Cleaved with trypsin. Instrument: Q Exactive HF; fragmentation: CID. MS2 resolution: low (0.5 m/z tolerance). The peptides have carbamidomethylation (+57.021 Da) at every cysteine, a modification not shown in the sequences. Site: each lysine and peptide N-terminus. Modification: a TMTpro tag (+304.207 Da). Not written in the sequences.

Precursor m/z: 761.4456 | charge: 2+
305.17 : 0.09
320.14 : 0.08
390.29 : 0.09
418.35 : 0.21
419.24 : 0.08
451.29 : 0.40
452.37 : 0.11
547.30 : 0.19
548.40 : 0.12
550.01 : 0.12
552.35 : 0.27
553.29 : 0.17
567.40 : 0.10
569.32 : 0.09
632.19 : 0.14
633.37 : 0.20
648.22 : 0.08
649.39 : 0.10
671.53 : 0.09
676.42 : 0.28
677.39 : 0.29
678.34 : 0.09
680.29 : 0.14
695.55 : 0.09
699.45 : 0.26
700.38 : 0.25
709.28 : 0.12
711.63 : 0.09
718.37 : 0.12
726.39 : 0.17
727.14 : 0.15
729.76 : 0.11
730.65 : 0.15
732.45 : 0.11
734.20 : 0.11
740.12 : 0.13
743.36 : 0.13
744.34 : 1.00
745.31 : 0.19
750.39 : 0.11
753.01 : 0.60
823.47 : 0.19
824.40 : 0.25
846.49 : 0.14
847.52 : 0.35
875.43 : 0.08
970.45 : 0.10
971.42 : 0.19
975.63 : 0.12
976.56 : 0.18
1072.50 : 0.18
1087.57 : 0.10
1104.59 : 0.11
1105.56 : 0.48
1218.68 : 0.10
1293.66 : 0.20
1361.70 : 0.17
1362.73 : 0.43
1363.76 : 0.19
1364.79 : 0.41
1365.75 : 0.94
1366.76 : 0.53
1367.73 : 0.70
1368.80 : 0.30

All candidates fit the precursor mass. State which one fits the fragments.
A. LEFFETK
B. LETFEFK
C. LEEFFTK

Best fit: C

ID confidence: 98%
Ion assignments: 451.29 is y1+ | 552.35 is y2+ | 699.45 is y3+ | 846.49 is y4+ | 975.63 is y5+ | 1104.59 is y6+ | 418.35 is b1+ | 547.30 is b2+ | 676.42 is b3+ | 823.47 is b4+ | 970.45 is b5+ | 1087.57 is y6-NH3+ | 390.29 is a1+ | 419.24 is b1+ iso1 | 452.37 is y1+ iso1